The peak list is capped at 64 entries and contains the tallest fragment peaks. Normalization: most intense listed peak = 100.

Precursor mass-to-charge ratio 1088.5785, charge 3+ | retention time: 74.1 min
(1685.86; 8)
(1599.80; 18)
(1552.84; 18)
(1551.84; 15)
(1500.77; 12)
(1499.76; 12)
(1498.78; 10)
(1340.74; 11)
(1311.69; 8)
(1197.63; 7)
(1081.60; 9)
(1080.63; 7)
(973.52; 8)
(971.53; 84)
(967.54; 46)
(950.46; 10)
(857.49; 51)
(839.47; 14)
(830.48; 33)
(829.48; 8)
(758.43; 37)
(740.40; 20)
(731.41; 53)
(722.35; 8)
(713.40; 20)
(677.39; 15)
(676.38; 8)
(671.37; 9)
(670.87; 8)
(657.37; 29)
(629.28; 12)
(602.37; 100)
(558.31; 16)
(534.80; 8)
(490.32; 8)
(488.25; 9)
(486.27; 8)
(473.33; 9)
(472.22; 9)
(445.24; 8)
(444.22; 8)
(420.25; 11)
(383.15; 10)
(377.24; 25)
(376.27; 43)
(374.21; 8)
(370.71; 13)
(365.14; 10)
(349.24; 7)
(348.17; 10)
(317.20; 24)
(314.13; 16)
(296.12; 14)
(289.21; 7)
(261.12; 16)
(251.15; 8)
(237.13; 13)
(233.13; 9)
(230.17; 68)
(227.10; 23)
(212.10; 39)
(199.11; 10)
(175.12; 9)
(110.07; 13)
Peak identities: 110.07: imm. H | 199.11: int(PE-CO) | 212.10: int(NP) | 227.10: int(PE) | 230.17: cleaved tag | 233.13: int(PY-CO) | 237.13: int(HV) | 251.15: int(LH) | 261.12: int(PY) | 289.21: a1 | 296.12: int(PES-H2O) | 314.13: int(PES) | 317.20: b1 | 374.21: int(PYL) | 376.27: y1 | 472.22: int(PNPY) | 488.25: int(NPYL) | 558.31: b4 | 602.37: y3 | 629.28: int(PESSVE) | 657.37: b5 | 670.87: y9++ | 671.37: y9++ 13C | 713.40: y4-H2O | 731.41: y4 | 740.40: b6-H2O | 758.43: b6 | 830.48: y5 | 839.47: b7-H2O | 857.49: b7 | 967.54: y6 | 971.53: b8 | 1080.63: y7 | 1197.63: b10 | 1340.74: y9 | 1551.84: y11 | 1552.84: y11 13C | 1599.80: b14
Proposed sequence: [TMT6plex]-SPGSVTVNPESSVEIPNPYLHVEPEK[TMT6plex]
Conf.: 0.99
Chemical formula: C140[13C]8H233N33[15N]2O47 | Share of listed intensity explained: 78% | Bond coverage: 16 of 25 | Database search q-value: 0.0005 | Neutral mass: 3262.714 Da | Stretches of unproven order: P2-S4, P9-E10, S11-E14, P16-N17, P18-Y19, P24-E25

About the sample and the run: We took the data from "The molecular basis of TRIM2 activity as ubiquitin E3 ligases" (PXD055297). Organisms in this study: Homo sapiens and Mus musculus. Sample conditions: method: TMT isobaric labelling, high pH reversed-phase fractionation, nanoLC-MS/MS DDA; fraction: fraction 10. The proteins were cleaved with trypsin. Method used for fragmentation: HCD.